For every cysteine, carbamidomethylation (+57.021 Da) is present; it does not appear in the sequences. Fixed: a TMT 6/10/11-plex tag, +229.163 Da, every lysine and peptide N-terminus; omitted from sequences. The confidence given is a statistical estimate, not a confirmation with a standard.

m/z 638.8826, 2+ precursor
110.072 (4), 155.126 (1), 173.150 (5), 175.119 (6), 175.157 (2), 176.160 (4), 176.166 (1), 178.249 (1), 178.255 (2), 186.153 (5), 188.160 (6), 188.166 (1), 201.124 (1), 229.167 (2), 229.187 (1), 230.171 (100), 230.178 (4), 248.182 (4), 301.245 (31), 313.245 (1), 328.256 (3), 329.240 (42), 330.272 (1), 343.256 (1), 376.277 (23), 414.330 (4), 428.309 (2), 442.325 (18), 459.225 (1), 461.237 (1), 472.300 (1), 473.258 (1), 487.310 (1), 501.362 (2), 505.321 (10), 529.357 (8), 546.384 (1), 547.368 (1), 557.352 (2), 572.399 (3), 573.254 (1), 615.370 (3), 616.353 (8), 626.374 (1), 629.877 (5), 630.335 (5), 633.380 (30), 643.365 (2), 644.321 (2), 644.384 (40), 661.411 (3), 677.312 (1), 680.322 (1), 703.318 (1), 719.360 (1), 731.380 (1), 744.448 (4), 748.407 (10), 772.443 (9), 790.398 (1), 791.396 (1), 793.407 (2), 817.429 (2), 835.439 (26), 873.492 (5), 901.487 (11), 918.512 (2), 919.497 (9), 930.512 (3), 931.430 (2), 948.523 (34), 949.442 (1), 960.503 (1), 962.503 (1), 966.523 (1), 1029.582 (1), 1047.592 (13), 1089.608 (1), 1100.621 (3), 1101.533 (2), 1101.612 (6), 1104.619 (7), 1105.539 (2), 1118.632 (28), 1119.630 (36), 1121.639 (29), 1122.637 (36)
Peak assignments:
int. LS 201.12
cleaved tag 230.17
a1 301.25
b1 329.24
y1 376.28
a2 414.33
b2 442.33
y2-H2O 487.31
a3 501.36
y2 505.32
b3 529.36
y3-H2O 615.37
y3-NH3 616.35
b4-H2O 626.37
prec-H2O^2 629.88
y3 633.38
b4 644.38
y4-NH3 731.38
a5 744.45
y4 748.41
b5 772.44
y5-H2O 817.43
y5 835.44
a6 873.49
b6 901.49
y6-H2O 930.51
y6 948.52
Best hit: VLSDQEK
Confidence: very high
Mods: only the fixed ones | Theoretical neutral mass: 1275.7440 Da | Mass error: +5.2 ppm | Share of listed intensity explained: 61% | Bond coverage: 6 of 6 | Protein: Cell division protein (Dhaf_2994, B8FYU4) | Taxon: Desulfitobacterium hafniense

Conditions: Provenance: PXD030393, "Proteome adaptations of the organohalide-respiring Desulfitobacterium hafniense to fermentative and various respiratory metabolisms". Species of origin: Desulfitobacterium hafniense DCB-2. Peptides were generated by digestion with trypsin. Fragmentation: HCD; instrument: Orbitrap Fusion Lumos.